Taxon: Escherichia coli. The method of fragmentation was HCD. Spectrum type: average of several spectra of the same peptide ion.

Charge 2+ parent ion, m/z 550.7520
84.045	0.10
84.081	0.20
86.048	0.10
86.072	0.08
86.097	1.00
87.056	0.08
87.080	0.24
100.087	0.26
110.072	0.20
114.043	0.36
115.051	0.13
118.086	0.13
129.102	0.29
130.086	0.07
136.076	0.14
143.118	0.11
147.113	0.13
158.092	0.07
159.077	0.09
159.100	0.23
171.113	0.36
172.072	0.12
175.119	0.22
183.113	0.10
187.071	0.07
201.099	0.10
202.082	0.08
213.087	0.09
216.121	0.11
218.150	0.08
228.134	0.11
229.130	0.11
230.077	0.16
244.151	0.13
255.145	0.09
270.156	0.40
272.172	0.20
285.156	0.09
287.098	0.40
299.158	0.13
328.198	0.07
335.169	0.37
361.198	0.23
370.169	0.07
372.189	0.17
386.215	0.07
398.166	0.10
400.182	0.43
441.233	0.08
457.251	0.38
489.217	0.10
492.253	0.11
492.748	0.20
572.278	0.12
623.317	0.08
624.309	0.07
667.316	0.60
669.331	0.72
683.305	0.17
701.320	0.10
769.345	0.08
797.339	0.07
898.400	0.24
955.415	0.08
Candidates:
1. LGGGDP[+31.9898]DANPR (almost certain)
Mods: dioxidation on P6; Molecular formula: C43H69N15O19; Theoretical neutral mass: 1099.4894 Da; From protein: Probable transcriptional regulatory protein YebC (yebC, P0A8A0); Order not fixed by the main ion series: L1-G2
Peak annotations: 175.119 -> y1+; 272.172 -> y2+; 386.215 -> y3+; 457.251 -> y4+; 572.278 -> y5+; 701.320 -> y6+; 171.113 -> b2+; 228.134 -> b3+; 285.156 -> b4+; 400.182 -> b5+; 158.092 -> y1-NH3+; 255.145 -> y2-NH3+; 683.305 -> y6-H2O+; 143.118 -> a2+; 372.189 -> a5+; 172.072 -> internal GGG; 230.077 -> internal GGD; 287.098 -> internal GGGD; 398.166 -> internal DANP; 86.097 -> immonium L/I; 87.056 -> immonium N